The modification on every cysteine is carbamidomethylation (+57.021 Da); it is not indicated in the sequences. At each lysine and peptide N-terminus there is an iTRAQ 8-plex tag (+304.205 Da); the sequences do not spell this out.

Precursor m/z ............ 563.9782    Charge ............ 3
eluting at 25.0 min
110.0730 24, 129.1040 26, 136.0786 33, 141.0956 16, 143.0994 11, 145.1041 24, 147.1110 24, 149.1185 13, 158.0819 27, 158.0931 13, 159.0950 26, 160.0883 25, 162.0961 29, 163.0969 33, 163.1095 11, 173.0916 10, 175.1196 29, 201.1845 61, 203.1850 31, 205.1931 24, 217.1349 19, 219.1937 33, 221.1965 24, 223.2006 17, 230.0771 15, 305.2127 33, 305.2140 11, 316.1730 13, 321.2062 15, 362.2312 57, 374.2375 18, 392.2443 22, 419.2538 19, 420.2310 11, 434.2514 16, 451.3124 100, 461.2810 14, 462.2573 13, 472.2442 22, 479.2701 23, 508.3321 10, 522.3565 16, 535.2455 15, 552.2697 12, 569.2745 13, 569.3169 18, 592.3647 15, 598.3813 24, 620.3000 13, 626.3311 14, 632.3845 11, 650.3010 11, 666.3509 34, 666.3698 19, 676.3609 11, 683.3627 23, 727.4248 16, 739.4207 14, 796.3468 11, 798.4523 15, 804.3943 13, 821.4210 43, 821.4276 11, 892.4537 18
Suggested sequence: SSINDAAEFK
Chance of being right: 99%
Theoretical neutral mass: 1688.9195 Da
Error: -4.0 ppm
Matched intensity: 21%
Bonds covered: 8 of 9
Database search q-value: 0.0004
Source protein: Unconventional myosin-Id (MYO1E, A0ABI7Y7B4)
Precursor neutral mass: 1688.913 Da
Stretches of unproven order: N4-D5
Identified fragments:
* 305.2127 = whole tag
* 392.2443 = b1
* 451.3124 = y1
* 479.2701 = b2
* 592.3647 = b3
* 598.3813 = y2
* 727.4248 = y3
* 798.4523 = y4
* 804.3943 = b5-NH3
* 821.4276 = b5
* 892.4537 = b6

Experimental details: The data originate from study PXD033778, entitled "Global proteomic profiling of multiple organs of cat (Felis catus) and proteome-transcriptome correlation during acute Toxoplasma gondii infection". The sample was obtained from Felis catus. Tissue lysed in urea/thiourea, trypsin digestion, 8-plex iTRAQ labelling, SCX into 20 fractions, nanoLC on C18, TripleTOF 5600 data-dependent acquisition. Conditions of this sample: time: 7 days post-infection. Protein cleavage by trypsin. Which instrument? TripleTOF 5600.